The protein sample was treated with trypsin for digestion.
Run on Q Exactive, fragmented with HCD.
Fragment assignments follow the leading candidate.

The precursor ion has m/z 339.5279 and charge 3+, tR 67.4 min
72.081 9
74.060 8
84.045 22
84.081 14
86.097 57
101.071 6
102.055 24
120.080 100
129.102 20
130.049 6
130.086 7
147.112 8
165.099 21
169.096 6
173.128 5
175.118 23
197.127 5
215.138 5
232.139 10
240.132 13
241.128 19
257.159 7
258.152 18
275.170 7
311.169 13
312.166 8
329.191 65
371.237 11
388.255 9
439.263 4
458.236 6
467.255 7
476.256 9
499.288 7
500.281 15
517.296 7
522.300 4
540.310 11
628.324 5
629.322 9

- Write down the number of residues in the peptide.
  Residue count: 8.

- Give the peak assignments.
  y1: 147.112
y1^2+: 74.060
y2: 275.170
y3: 388.255
y4: 517.296
b3: 371.237
b4: 500.281
b5: 629.322
y1-H2O: 129.102
y1-NH3: 130.086
y2-H2O: 257.159
y4-H2O: 499.288
y5-H2O: 628.324
immonium E-H2O: 84.045
immonium K-NH3: 84.081
immonium L/I: 86.097
immonium Q: 101.071
immonium E: 102.055

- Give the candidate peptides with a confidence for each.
  * IRTEELQK [0.99]

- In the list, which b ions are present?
  b3, b4 and b5.

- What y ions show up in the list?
  y1, y2, y3 and y4.